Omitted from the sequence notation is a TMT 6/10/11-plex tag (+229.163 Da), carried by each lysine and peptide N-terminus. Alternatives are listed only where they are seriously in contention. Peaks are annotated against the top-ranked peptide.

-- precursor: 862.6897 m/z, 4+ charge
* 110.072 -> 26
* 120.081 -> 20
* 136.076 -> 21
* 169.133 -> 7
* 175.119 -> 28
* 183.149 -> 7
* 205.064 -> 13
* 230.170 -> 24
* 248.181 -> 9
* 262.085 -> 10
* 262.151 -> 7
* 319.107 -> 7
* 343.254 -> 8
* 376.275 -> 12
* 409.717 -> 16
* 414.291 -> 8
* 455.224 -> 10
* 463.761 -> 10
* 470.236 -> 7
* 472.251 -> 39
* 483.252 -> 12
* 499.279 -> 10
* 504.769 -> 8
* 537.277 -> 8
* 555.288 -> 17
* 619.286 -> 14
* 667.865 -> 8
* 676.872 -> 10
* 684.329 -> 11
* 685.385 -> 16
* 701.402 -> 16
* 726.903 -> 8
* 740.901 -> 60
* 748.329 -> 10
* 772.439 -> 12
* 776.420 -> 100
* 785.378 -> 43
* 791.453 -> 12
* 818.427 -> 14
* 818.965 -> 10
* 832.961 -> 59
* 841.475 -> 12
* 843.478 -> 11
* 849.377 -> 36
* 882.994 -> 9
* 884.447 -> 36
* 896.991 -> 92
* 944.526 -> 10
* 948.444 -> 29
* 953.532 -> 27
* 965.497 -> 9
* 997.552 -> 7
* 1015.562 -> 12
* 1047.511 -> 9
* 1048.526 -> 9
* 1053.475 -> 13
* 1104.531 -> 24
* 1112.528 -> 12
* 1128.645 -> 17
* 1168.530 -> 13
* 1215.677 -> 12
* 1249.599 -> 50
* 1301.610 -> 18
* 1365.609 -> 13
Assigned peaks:
776.420	b14^2
896.991	b16^2
740.901	b13^2
832.961	b15^2
785.378	y7-CH4SO
472.251	y4
884.447	y8-CH4SO
849.377	y7
948.444	y8
175.119	y1
953.532	b17^2
110.072	imm(H)
230.170	intact tag
1104.531	y10-CH4SO
136.076	imm(Y)
555.288	y5-CH4SO
1128.645	b10
701.402	b5
619.286	y5
1365.609	y13-CH4SO
205.064	int GM[Oxidation]
1168.530	y10
1015.562	b9
772.439	b6
1215.677	b11
684.329	y6-CH4SO
843.478	b7
944.526	b8
676.872	b12^2
262.085	int GGM[Oxidation]
455.224	y4-NH3
748.329	y6
1047.511	y9-CH4SO
667.865	b12-H2O^2
343.254	b1
414.291	b2
997.552	b9-H2O
319.107	int GGM[Oxidation]G
Top hit: LAASEAATAISHQAIQILGGM[Oxidation]GYVTEM[Oxidation]PAER [0.99]
Calculated mass: 3446.7377 Da
Precursor error: -2.3 ppm
Order not fixed by the main ion series: A3-E5, L18-M21, G22-Y23, P28-E30

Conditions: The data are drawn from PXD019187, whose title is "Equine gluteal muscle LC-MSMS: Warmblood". Sample source (organism): Equus caballus. Sample details: strain: Warmblood; material: gluteus medius muscle; mixed groups: myofibrillar myopathy and control horses in one TMT10 set; extract: RIPA buffer protein extract, tryptic peptides. The peptides come from proteins digested with trypsin. Note that the instrument was Q Exactive HF.